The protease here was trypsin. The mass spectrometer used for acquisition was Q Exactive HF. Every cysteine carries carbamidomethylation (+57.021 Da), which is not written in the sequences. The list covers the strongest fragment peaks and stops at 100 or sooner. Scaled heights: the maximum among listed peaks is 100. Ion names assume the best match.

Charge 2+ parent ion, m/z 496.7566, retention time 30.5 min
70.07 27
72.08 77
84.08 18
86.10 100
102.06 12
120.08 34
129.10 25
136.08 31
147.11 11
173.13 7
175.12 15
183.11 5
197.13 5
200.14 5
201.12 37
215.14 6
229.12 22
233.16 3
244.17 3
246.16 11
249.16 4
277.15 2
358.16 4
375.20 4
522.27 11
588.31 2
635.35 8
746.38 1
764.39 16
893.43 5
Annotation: 175.12 = y1 +R, 246.16 = y2 +A, 375.20 = y3 +E, 522.27 = y4 +F, 635.35 = y5 +I, 764.39 = y6 +Q[Deamidated], 893.43 = y7 +E, 229.12 = b2 +VE, 358.16 = b3 +Q[Deamidated], 746.38 = y6-H2O, 201.12 = a2, 72.08 = V immonium, 86.10 = L/I immonium, 102.06 = E immonium, 120.08 = F immonium
Assignment: VEQ[Deamidated]IFEAR
Estimated confidence: almost certain
PTMs: deamidation on Q3 | Formula: C44H69N11O15 | Theoretical neutral mass: 991.4975 Da | Error: +1.2 ppm | Matched intensity: 70% | Residues the ladder does not order: none